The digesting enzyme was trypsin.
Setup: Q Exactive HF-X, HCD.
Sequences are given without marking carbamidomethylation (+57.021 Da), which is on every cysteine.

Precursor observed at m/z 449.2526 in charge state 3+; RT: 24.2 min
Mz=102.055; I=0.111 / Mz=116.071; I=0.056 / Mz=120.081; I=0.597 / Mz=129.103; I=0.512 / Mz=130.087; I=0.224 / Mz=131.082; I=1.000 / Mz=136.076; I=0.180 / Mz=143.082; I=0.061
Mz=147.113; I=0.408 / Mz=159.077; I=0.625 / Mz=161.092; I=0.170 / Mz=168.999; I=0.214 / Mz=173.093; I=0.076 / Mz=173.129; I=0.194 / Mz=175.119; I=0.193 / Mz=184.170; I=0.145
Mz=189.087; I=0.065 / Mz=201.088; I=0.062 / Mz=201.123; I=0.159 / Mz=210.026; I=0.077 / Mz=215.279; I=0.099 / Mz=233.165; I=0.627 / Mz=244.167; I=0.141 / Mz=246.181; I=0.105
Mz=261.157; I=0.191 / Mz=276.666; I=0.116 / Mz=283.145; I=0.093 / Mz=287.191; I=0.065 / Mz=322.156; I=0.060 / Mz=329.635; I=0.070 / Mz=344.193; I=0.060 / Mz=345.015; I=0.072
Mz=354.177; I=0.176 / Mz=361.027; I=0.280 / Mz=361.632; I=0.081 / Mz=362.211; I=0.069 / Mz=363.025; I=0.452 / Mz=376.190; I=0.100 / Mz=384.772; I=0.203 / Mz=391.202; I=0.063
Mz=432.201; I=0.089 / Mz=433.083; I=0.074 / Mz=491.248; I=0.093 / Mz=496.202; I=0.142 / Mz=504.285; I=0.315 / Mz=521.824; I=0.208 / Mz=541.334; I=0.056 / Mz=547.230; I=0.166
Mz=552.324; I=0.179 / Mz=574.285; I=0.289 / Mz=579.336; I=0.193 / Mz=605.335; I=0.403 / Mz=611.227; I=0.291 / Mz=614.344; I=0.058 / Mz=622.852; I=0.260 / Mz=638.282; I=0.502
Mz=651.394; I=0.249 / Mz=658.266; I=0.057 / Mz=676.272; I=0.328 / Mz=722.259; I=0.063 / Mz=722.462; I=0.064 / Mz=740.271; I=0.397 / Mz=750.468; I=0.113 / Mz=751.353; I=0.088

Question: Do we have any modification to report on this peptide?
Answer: The answer is no.

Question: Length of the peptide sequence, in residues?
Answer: The peptide is 12 residues long.

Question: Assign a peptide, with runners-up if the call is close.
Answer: TSDVRVDAKLNK
Confidence: 99%

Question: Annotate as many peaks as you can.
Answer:
m/z 147.113: y1
m/z 261.157: y2
m/z 131.082: y2 2+
m/z 287.191: y5 2+
m/z 521.824: y9 2+
m/z 579.336: y10 2+
m/z 622.852: y11 2+
m/z 189.087: b2
m/z 129.103: y1-H2O
m/z 130.087: y1-NH3
m/z 614.344: y11-NH3 2+
m/z 161.092: a2

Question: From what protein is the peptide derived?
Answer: 60S ribosomal protein L31 (Esi_0141_0063, D8LF70), residues 49 to 60.

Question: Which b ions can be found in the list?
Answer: b2.